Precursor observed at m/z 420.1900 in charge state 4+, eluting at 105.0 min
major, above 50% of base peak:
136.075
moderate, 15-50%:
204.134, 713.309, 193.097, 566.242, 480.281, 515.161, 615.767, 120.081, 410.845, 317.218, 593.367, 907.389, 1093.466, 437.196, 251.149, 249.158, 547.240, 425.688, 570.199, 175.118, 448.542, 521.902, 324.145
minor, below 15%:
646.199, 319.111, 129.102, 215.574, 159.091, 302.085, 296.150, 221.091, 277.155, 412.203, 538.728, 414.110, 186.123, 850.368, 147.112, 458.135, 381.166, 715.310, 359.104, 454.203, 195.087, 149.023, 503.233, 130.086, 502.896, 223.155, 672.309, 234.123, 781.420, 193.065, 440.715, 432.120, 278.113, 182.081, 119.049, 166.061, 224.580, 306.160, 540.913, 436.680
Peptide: GGGYLHWGHFEMMR
P(correct): 99%
PTMs: none
Error: -1.9 ppm
Matched intensity: 64%
Bond coverage: 13 of 13
Taxon: Homo sapiens
Observed mass: 1676.731 Da
Identified fragments: 175.118 = y1 | 306.160 = y2 | 437.196 = y3 | 566.242 = y4 | 713.309 = y5 | 850.368 = y6 | 425.688 = y6(2+) | 907.389 = y7 | 454.203 = y7(2+) | 1093.466 = y8 | 547.240 = y8(2+) | 615.767 = y9(2+) | 410.845 = y9(3+) | 672.309 = y10(2+) | 448.542 = y10(3+) | 502.896 = y11(3+) | 521.902 = y12(3+) | 540.913 = y13(3+) | 538.728 = y8-NH3(2+) | 193.097 = internal GY-CO | 195.087 = internal GH | 221.091 = internal GY | 223.155 = internal LH-CO | 249.158 = internal YL-CO | 251.149 = internal LH | 277.155 = internal YL | 278.113 = internal GGY | 296.150 = internal HW-CO | 324.145 = internal HW | 381.166 = internal HWG | 120.081 = F immonium | 136.075 = Y immonium | 159.091 = W immonium | 503.233 = y11(3+) 13C

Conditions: Sample origin: Homo sapiens. The sample: strain: K562; treatment: none (nuclear proteome); extract: nuclear extract, FASP digest; method: label-free, SAX fractionation; fraction: SAX pH 5. MS/MS fragmentation: HCD.